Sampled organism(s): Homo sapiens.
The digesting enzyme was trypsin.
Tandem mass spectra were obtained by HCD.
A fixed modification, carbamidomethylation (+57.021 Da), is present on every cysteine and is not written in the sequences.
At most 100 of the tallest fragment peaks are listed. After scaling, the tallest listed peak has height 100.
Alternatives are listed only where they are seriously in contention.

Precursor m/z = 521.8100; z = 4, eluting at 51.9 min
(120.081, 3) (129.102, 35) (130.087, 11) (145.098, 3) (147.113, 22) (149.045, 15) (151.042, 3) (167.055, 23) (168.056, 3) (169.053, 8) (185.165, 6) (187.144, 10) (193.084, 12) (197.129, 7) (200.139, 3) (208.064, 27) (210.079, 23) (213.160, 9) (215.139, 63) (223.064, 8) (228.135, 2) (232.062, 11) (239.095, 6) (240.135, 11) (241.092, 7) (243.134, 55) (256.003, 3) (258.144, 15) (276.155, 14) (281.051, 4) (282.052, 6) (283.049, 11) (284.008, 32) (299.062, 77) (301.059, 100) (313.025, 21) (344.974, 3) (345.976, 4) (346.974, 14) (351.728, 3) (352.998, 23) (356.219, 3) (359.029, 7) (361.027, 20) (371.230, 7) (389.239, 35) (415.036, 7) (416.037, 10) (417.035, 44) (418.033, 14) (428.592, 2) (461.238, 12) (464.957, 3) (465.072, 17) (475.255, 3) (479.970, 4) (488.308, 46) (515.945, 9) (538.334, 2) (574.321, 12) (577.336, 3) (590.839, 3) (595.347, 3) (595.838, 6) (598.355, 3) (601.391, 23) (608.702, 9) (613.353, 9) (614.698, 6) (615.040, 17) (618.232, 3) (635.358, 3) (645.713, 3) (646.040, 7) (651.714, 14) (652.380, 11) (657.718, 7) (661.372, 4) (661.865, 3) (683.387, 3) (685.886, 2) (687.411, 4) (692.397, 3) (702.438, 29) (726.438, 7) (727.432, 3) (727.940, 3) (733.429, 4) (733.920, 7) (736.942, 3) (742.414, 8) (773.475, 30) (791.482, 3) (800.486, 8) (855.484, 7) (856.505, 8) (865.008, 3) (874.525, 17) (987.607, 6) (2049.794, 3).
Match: IELEKLEKNLTATLVLEK
ID confidence: 0.99
PTMs: none
Chemical formula: C94H166N22O30
Calculated monoisotopic mass: 2083.2140 Da
Error: -1.5 ppm
Share of listed intensity explained: 39%
Protein: HAUS augmin-like complex subunit 1 (HAUS1, Q96CS2)
Location: 138-155
Species: Homo sapiens
Measured neutral mass: 2083.211 Da
Stretches of unproven order: K8-N9
Peak identities: [(147.11, "y1"), (276.16, "y2"), (389.24, "y3"), (488.31, "y4"), (601.39, "y5"), (702.44, "y6"), (773.48, "y7"), (874.53, "y8"), (987.61, "y9"), (800.49, "y14^2+"), (865.01, "y15^2+"), (614.70, "y16^3+"), (657.72, "y17^3+"), (243.13, "b2"), (356.22, "b3"), (613.35, "b5"), (726.44, "b6"), (855.48, "b7"), (742.41, "b13^2+"), (129.10, "y1-H2O"), (130.09, "y1-NH3"), (258.14, "y2-H2O"), (371.23, "y3-H2O"), (856.51, "y8-H2O"), (727.43, "y13-H2O^2+"), (791.48, "y14-H2O^2+"), (595.35, "b5-H2O"), (683.39, "b12-NH3^2+"), (215.14, "a2"), (727.94, "y13-H2O^2+ iso1")]